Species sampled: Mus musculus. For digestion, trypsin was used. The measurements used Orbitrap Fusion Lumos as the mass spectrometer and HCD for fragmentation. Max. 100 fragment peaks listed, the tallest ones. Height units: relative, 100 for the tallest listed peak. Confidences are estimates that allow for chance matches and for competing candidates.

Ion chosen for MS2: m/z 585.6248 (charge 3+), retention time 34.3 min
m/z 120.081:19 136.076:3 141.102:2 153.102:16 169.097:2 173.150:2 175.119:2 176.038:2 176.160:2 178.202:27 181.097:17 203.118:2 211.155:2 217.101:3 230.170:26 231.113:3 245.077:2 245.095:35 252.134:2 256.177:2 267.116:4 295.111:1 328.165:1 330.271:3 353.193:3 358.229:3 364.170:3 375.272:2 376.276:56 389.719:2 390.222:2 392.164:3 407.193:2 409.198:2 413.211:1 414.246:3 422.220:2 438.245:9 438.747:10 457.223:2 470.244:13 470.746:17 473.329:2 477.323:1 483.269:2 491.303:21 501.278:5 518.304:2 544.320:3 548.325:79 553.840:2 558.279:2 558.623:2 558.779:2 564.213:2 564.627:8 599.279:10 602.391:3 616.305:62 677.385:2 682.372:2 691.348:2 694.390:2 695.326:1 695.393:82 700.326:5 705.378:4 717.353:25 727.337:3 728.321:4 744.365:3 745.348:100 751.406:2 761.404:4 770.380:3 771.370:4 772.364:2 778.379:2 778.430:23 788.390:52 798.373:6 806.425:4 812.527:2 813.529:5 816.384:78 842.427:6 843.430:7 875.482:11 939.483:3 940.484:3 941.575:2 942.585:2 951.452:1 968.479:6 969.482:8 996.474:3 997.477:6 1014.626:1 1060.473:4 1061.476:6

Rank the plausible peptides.
RVGTSDEAPM(+15.99)FGDK(+229.16)
P(correct): 99%
Not ruled out: none

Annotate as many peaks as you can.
[(745.348, "b7"), (695.393, "y4"), (548.325, "y3"), (816.384, "b8"), (616.305, "b6"), (376.276, "y1"), (788.390, "a8"), (245.095, "int(PM(+15.99))"), (230.170, "cleaved tag"), (717.353, "a7"), (778.430, "y5-CH4SO"), (491.303, "y2"), (120.081, "b2-NH3++"), (470.244, "y6++"), (875.482, "y6-CH4SO"), (599.279, "b6-NH3"), (438.747, "y6-CH4SO++ iso1"), (438.245, "y6-CH4SO++"), (798.373, "b8-H2O"), (842.427, "y5"), (501.278, "b5"), (1060.473, "b10"), (728.321, "b7-NH3"), (267.116, "int(M(+15.99)F-CO)"), (996.474, "b10-CH4SO"), (392.164, "int(PM(+15.99)F)"), (364.170, "b7-H2O++"), (217.101, "int(PM(+15.99)-CO)"), (940.484, "y6 iso1"), (414.246, "b4"), (939.483, "y6"), (727.337, "b7-H2O"), (256.177, "b2"), (677.385, "y4-H2O"), (245.077, "int(DE)"), (483.269, "b5-H2O"), (169.097, "int(AP)"), (564.213, "int(PM(+15.99)FGD)"), (141.102, "int(AP-CO)"), (457.223, "b9++"), (295.111, "int(M(+15.99)F)")]